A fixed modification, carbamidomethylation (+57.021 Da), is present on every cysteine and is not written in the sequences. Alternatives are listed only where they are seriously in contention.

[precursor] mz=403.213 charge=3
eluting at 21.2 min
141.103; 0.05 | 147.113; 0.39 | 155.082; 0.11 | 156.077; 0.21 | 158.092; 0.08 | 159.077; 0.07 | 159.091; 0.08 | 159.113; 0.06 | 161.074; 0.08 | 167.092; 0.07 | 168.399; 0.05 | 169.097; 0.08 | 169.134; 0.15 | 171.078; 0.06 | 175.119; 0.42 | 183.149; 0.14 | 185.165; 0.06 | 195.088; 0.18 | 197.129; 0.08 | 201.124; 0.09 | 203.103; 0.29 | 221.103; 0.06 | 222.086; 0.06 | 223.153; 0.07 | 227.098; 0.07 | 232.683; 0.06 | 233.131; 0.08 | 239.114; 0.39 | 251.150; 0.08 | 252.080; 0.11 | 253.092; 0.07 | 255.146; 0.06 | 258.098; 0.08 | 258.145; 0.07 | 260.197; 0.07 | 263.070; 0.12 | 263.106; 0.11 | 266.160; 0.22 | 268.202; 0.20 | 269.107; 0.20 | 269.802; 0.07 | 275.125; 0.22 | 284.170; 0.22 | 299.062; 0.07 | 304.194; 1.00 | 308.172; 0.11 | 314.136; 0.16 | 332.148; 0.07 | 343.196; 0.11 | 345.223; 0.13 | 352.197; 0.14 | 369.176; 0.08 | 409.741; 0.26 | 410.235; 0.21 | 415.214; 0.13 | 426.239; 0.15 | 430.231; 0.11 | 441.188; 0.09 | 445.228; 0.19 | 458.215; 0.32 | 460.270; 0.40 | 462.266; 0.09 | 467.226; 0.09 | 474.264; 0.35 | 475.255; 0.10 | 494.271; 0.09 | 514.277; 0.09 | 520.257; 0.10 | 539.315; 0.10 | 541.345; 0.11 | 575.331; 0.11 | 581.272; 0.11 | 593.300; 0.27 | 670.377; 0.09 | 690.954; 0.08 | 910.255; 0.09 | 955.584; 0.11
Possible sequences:
  THLDNIVMHK (probable, 90%)
Modified residues: none; Chemical formula: C52H86N16O15S; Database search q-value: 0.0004; Source protein: Probable aspartate--tRNA ligase, cytoplasmic (MMYC01_206512, A0A175VYV2); Precursor neutral mass: 1206.617 Da; Order not fixed by the main ion series: T1-H2
Ions assigned: 147.113 y1 | 284.170 y2 | 415.214 y3 | 514.277 y4 | 239.114 b2 | 352.197 b3 | 467.226 b4 | 581.272 b5 | 266.160 y2-H2O | 221.103 b2-H2O

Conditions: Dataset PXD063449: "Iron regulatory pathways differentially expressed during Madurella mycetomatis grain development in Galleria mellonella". The material is from Madurella mycetomatis. Experimental condition: strain: MM55; material: mycelia; treatment: iron limitation; time: 7 days; medium: iron-deplete yeast nitrogen base with glucose and glutamine, pH 6.5; extract: SDS lysate, FASP tryptic digest. Proteolysis: trypsin. Instrument: Q Exactive (fragmentation by HCD).